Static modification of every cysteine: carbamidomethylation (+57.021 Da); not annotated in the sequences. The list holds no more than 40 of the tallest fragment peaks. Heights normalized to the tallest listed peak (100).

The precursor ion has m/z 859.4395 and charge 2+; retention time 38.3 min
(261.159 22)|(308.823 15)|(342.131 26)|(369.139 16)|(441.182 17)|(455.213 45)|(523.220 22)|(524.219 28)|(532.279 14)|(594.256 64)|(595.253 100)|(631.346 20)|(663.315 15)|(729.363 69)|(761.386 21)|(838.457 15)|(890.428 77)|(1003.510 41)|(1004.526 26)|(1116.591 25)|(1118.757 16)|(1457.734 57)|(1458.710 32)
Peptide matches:
1. IFPDELIEVMASEPK	good, 90%
Formula: C78H124N16O25S; Explained intensity: 42%; Cleavages seen: 5 of 14; From protein: Ribosomal protein uS12 methylthiotransferase RimO (rimO, Q1DC90); Residues: 241-255; Taxon: Myxococcus xanthus; Measured neutral mass: 1716.864 Da; Order not fixed by the main ion series: I1-F2, P3-E5, V9-K15
Fragment assignments: 761.386 (y7), 890.428 (y8), 1003.510 (y9), 1116.591 (y10), 729.363 (y13 2+), 261.159 (b2), 342.131 (internal PDE), 455.213 (internal PDEL)

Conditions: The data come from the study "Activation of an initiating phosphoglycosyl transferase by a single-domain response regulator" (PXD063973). Organism of origin: Myxococcus xanthus DK 1622. Sample conditions: strain: DK1622 background; material: cells. Enzyme used for proteolysis: trypsin. Run on Orbitrap Exploris 480, fragmented with HCD.